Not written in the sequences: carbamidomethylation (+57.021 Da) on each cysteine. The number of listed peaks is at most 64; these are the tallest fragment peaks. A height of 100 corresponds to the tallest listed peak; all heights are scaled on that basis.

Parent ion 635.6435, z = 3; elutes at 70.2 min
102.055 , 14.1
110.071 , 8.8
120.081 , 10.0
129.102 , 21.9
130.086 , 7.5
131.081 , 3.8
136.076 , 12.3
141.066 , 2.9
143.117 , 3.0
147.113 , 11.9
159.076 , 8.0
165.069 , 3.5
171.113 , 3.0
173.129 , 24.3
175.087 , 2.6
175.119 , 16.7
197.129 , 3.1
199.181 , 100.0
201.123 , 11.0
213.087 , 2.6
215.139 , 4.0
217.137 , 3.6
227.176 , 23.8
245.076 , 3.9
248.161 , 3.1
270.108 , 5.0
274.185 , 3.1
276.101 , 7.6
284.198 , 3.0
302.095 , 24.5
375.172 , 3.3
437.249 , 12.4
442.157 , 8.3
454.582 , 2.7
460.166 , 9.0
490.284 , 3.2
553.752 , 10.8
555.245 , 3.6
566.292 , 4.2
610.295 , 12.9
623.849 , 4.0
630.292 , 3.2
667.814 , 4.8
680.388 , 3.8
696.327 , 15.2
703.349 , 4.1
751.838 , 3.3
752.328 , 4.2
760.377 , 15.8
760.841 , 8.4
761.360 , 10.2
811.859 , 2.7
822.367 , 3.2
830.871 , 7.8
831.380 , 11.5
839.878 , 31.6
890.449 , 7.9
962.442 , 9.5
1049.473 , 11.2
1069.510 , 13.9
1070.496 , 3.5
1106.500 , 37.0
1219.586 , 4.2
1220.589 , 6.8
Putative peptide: LIGTEGDIGSW[Oxidation]GHEYVR (confidence 90%)
Modified residues: oxidation on W11
Molecular formula: C84H125N23O28
Precursor error: +1.2 ppm
Explained intensity: 63%
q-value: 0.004
Order not fixed by the main ion series: none
Ions assigned: [(175.119, "y1"), (274.185, "y2"), (437.249, "y3"), (566.292, "y4"), (703.349, "y5"), (760.377, "y6"), (962.442, "y7"), (1049.473, "y8"), (1106.500, "y9"), (553.752, "y9++"), (1219.586, "y10"), (610.295, "y10++"), (667.814, "y11++"), (696.327, "y12++"), (760.841, "y13++"), (839.878, "y15++"), (227.176, "b2"), (284.198, "b3"), (751.838, "y13-H2O++"), (752.328, "y13-NH3++"), (830.871, "y15-H2O++"), (199.181, "a2"), (131.081, "internal GT-CO"), (141.066, "internal GT-H2O"), (143.117, "internal IG-CO"), (159.076, "internal GT"), (171.113, "internal IG"), (102.055, "immonium E"), (110.071, "immonium H"), (136.076, "immonium Y"), (831.380, "y15-H2O++ 13C")]

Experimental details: The sample analysed here came from Arabidopsis thaliana. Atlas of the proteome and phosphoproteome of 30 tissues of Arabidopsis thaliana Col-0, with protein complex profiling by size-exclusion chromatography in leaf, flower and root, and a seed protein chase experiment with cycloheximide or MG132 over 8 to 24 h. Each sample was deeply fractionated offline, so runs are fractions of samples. Recorded for this sample: strain: Columbia-0; genotype: wild type. Proteolysis was carried out with trypsin. How were the spectra acquired? On Q Exactive HF, using HCD.